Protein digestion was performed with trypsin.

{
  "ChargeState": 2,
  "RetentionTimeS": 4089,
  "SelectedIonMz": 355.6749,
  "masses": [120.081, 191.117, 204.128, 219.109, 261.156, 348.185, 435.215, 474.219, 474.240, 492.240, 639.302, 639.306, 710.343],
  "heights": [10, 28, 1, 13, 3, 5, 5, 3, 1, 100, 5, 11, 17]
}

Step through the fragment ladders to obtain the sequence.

Precursor neutral mass is 709.335 Da (m/z 355.6749, charge state 2+).

y series, C-terminal end first, starting from the mass of water plus a proton (19.018):
y ion 261.156: +242.138 = a gap that could be E + L/I, or K + N
y ion 348.185: +87.029 = S
y ion 435.215: +87.030 = S
y ion 492.240: +57.025 = G
y ion 639.306: +147.066 = F
Last y -> MH+ (whole peptide): 71.04 = A

Result: AFGSS[242.138], incomplete where a mass is shown.

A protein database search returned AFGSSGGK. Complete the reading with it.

242.138: GGK, 242.138 by calculation
Total: 709.340 Da calculated, 709.335 Da from the precursor.

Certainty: 0.99
Ion assignments:
120.081	imm(F)
191.117	a2
219.109	b2
261.156	y3
348.185	y4
435.215	y5
474.240	y6-H2O
492.240	y6
639.306	y7
710.343	prec